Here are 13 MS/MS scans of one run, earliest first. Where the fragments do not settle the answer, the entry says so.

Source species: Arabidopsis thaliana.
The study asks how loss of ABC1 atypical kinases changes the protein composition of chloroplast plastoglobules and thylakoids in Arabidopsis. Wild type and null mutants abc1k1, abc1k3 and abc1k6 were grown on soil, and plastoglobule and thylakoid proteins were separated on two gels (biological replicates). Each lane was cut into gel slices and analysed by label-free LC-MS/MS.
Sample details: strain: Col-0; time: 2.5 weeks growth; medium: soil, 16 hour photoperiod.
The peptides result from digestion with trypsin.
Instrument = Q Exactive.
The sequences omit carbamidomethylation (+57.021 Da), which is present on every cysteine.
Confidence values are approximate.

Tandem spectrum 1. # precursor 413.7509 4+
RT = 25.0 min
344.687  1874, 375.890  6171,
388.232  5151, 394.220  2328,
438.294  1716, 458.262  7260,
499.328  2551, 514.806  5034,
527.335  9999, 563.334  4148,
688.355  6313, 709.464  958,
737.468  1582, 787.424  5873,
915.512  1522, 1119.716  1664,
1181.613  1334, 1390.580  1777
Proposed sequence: VRVTAPLKVYHVNR
Confidence: good
Monoisotopic mass: 1650.9682 Da
Error: +3.8 ppm
Explained intensity: 82%
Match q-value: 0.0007
Observed mass: 1650.974 Da
Residues whose order the peaks leave open: V1-A5, Y10-H11, V12-R14
Labelled peaks:
375.890 y9+++
388.232 y3
394.220 y6++
458.262 y7++
514.806 y8++
527.335 b5
563.334 y9++
688.355 y5
737.468 b7
787.424 y6
915.512 y7

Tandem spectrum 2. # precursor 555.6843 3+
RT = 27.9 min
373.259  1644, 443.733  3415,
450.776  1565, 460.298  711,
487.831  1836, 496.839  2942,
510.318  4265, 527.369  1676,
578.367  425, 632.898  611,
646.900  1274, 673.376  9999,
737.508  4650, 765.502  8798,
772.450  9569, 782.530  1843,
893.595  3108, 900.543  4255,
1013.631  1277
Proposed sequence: VRVTVPLKVYHVVR
Confidence: good
Monoisotopic mass: 1664.0250 Da
Error: +3.7 ppm
Explained intensity: 87%
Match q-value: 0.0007
Protein's organism: Arabidopsis thaliana
Observed mass: 1664.031 Da
Residues whose order the peaks leave open: V1-P6, V12-R14
Labelled peaks:
373.259 y3
450.776 y7++
487.831 b9-H2O++
496.839 b9++
510.318 y4
578.367 b10++
646.900 b11++
673.376 y5
737.508 a7
765.502 b7
772.450 y6
893.595 b8
900.543 y7
1013.631 y8

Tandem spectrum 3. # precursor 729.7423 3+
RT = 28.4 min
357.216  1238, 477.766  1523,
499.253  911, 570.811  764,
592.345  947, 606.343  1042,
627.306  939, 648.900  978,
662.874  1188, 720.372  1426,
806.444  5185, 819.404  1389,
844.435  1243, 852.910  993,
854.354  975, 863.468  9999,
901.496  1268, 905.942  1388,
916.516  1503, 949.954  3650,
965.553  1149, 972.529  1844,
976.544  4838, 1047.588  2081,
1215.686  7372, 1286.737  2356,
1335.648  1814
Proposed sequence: KEVVSTEKAPAALGPYSQAIK
Confidence: good
Monoisotopic mass: 2186.1947 Da
Error: +4.7 ppm
Explained intensity: 66%
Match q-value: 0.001
Protein's organism: Arabidopsis thaliana
Observed mass: 2186.205 Da
Residues whose order the peaks leave open: K1-E2, V4-K8, P10-A11, P15-K21
Labelled peaks:
357.216 b3
477.766 b9-H2O++
570.811 b11++
606.343 b12++
662.874 b13++
806.444 y7
863.468 y8
901.496 b8
965.553 y19++
972.529 b9
976.544 y9
1047.588 y10
1215.686 y12

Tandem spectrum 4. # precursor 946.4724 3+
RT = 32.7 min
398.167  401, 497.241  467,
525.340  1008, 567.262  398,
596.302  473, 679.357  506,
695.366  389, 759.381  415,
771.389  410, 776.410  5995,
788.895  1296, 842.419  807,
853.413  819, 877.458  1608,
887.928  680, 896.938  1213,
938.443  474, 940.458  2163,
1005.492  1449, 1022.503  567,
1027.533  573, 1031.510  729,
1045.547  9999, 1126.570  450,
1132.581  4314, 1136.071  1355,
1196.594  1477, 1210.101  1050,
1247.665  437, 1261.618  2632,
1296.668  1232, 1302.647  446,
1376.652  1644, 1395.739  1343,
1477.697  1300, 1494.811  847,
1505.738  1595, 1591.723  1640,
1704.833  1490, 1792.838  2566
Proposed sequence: YAGQFKFYKLNTDESPATPGQYGVR
Confidence: firm
Monoisotopic mass: 2836.3820 Da
Error: +4.7 ppm
Explained intensity: 79%
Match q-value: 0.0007
Observed mass: 2836.395 Da
Residues whose order the peaks leave open: Y1-F5, P16-A17, G20-R25
Labelled peaks:
567.262 b5
679.357 y6
695.366 b6
759.381 y7-NH3
776.410 y7
788.895 b13++
842.419 b7
853.413 b14++
877.458 y8
887.928 b15-H2O++
896.938 b15++
940.458 p-H2O+++
1005.492 b8
1022.503 b18-H2O++
1027.533 y10-H2O
1031.510 b18++
1045.547 y10
1132.581 y11
1136.071 y20++
1261.618 y12
1376.652 y13
1477.697 y14
1591.723 y15
1704.833 y16
1792.838 b15

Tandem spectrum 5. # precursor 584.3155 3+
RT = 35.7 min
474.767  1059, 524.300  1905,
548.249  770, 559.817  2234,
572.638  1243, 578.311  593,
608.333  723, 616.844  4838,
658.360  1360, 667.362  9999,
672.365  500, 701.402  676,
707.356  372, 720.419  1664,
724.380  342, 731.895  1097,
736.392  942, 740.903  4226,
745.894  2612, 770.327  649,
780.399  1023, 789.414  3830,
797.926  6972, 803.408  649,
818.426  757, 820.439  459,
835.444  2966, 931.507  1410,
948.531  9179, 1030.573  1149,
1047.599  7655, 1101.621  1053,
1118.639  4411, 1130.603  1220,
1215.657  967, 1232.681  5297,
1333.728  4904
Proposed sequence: GVNFTNAVIDRVNFGK
Confidence: firm
Monoisotopic mass: 1749.9162 Da
Error: +4.8 ppm
Explained intensity: 87%
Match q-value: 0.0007
Observed mass: 1749.925 Da
Residues whose order the peaks leave open: G1-V2, R11-K16
Labelled peaks:
474.767 y8++
524.300 y9++
559.817 y10++
578.311 p-H2O+++
608.333 y11-NH3++
616.844 y11++
658.360 y12-H2O++
667.362 y12++
720.419 y6
731.895 y13-H2O++
740.903 y13++
789.414 y14-NH3++
797.926 y14++
803.408 b8
818.426 y7-NH3
835.444 y7
931.507 y8-NH3
948.531 y8
1030.573 y9-NH3
1047.599 y9
1118.639 y10
1215.657 y11-NH3
1232.681 y11
1333.728 y12

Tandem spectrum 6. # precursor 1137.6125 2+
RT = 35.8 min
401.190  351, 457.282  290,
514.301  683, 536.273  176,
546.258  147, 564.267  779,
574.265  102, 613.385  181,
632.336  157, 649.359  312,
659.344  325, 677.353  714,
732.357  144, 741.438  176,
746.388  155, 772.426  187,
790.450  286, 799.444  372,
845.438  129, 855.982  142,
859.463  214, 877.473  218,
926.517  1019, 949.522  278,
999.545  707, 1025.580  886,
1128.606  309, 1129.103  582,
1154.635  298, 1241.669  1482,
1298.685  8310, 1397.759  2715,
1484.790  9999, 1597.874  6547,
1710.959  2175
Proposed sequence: YLTGEIISVGSEVGQQVGPGKR
Confidence: firm
Monoisotopic mass: 2273.2016 Da
Error: +3.9 ppm
Explained intensity: 95%
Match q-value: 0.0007
Observed mass: 2273.210 Da
Residues whose order the peaks leave open: Y1-L2, T3-E5, G14-Q15, V17-G18, P19-R22
Labelled peaks:
457.282 y4
536.273 a5
546.258 b5-H2O
564.267 b5
613.385 y6
649.359 a6
659.344 b6-H2O
677.353 b6
741.438 y7
772.426 b7-H2O
790.450 b7
799.444 y16++
855.982 y17++
859.463 b8-H2O
877.473 b8
926.517 y9
999.545 y20++
1025.580 y10
1128.606 p-H2O++
1129.103 p-NH3++
1154.635 y11
1241.669 y12
1298.685 y13
1397.759 y14
1484.790 y15
1597.874 y16
1710.959 y17

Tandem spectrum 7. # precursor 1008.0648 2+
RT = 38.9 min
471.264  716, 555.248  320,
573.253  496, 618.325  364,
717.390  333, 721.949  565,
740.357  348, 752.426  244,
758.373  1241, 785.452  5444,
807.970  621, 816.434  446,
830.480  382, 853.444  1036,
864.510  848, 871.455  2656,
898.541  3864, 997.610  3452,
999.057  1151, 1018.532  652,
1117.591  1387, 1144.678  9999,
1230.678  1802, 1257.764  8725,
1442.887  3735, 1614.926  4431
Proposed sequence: TGEIGDGKIFVLPVSDVIR
Confidence: good
Monoisotopic mass: 2014.1099 Da
Error: +2.6 ppm
Explained intensity: 96%
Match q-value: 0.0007
Observed mass: 2014.115 Da
Residues whose order the peaks leave open: T1-E3, G5-D6, G7-K8, P13-R19
Labelled peaks:
555.248 b6-H2O
573.253 b6
721.949 y13++
740.357 b8-H2O
758.373 b8
785.452 y7
807.970 y15++
853.444 b9-H2O
864.510 y16++
871.455 b9
898.541 y8
997.610 y9
999.057 p-H2O++
1018.532 b10
1117.591 b11
1144.678 y10
1230.678 b12
1257.764 y11
1442.887 y13
1614.926 y15

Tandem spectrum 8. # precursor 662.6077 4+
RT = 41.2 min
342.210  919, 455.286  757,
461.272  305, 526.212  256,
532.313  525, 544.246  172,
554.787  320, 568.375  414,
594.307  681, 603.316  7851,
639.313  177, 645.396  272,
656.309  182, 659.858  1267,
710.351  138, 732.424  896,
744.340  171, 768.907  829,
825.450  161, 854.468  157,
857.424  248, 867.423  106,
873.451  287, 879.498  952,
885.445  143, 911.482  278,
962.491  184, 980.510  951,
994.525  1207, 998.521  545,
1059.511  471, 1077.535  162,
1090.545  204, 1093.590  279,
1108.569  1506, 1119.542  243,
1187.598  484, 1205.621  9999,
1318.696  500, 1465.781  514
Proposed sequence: MLQYPPSVVATAAIWILM(+15.99)EDKVR
Confidence: tentative
Observed mass: 2646.402 Da
Labelled peaks:
594.307 y9-H2O++
603.316 y9++
659.858 y10++
1187.598 b11
1205.621 y9
1318.696 y10

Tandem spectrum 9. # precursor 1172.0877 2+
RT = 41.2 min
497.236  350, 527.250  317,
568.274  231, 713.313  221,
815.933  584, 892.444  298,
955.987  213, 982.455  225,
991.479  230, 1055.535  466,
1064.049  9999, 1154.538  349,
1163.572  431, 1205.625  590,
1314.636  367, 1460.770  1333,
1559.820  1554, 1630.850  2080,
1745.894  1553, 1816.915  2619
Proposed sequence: TDPNVADAVAELREASNSWVAK
Confidence: good
Monoisotopic mass: 2342.1503 Da
Error: +4.5 ppm
Explained intensity: 91%
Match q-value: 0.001
Observed mass: 2342.161 Da
Residues whose order the peaks leave open: T1-D2, P3-V5, A10-R13, E14-K22
Labelled peaks:
497.236 internal PNVAD
527.250 b5
568.274 internal PNVADA
713.313 b7
815.933 y15++
991.479 y9
1055.535 y20-NH3++
1064.049 y20++
1163.572 p-NH3++
1460.770 y13
1559.820 y14
1630.850 y15
1745.894 y16
1816.915 y17

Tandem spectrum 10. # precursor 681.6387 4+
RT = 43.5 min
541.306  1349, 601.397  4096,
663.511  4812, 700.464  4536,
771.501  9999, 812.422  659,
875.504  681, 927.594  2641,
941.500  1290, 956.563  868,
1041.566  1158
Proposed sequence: ALQDIDGVSNLKVQVSEGVAVVELLK
Confidence: tentative
Observed mass: 2722.526 Da
Labelled peaks:
541.306 b5
601.397 y5
700.464 y6
771.501 y7
812.422 b8
927.594 y9
956.563 y18++

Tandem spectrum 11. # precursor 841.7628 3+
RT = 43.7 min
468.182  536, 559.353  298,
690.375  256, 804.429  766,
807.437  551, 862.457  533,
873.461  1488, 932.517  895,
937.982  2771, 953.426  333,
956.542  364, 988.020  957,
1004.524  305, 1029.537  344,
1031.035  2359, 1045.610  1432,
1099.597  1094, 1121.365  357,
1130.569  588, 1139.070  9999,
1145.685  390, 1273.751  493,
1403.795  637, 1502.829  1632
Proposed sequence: FVSESVEDQTEQVLKNMGEILK
Confidence: good
Monoisotopic mass: 2522.2574 Da
Error: +3.6 ppm
Explained intensity: 75%
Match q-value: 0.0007
Protein's organism: Arabidopsis thaliana
Observed mass: 2522.267 Da
Residues whose order the peaks leave open: F1-V2, S3-E4, S5-V6, D8-Q9, T10-V13, N16-K22
Labelled peaks:
804.429 y7
807.437 y14-NH3++
873.461 y15++
932.517 y8
937.982 y16++
1031.035 y18++
1045.610 y9
1139.070 y20++
1502.829 y13

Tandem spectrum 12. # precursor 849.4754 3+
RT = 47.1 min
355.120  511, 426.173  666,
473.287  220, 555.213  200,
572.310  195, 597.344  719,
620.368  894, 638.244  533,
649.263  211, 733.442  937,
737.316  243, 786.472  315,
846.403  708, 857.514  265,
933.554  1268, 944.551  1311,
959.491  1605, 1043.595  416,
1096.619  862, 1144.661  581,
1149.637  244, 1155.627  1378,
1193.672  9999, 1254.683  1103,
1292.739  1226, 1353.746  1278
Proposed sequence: AKDMTALDIPVVVPYSILFNLAR
Confidence: good
Monoisotopic mass: 2545.3978 Da
Error: +2.6 ppm
Explained intensity: 76%
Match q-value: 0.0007
Protein's organism: Arabidopsis thaliana
Observed mass: 2545.404 Da
Residues whose order the peaks leave open: A1-D8, P10-V11, S16-I17, L18-F19, N20-R23
Labelled peaks:
473.287 y4
597.344 y10++
733.442 y6
846.403 b8
933.554 y8
959.491 b9
1096.619 y9
1155.627 b11
1193.672 y10
1254.683 b12
1292.739 y11
1353.746 b13

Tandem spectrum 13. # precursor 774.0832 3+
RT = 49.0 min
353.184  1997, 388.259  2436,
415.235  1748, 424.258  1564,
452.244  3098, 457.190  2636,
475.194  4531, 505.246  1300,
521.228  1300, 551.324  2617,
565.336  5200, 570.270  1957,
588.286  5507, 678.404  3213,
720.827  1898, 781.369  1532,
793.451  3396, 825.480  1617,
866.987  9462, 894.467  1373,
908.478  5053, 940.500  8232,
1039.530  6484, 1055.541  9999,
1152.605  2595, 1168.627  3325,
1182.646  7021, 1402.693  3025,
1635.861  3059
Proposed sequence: GGSCLIPPASVLLFDIEYIGKA
Confidence: good
Monoisotopic mass: 2319.2185 Da
Error: +4.0 ppm
Explained intensity: 64%
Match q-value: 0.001
Observed mass: 2319.228 Da
Residues whose order the peaks leave open: G1-L5, P7-V11, I16-E17, I19-A22
Labelled peaks:
353.184 internal PPAS
388.259 y4
457.190 b5-H2O
475.194 b5
521.228 internal DIEY
551.324 y5
565.336 internal PPASVL
570.270 b6-H2O
588.286 b6
793.451 y7
866.987 y16++
908.478 y8
1039.530 b11
1055.541 y9
1152.605 b12
1168.627 y10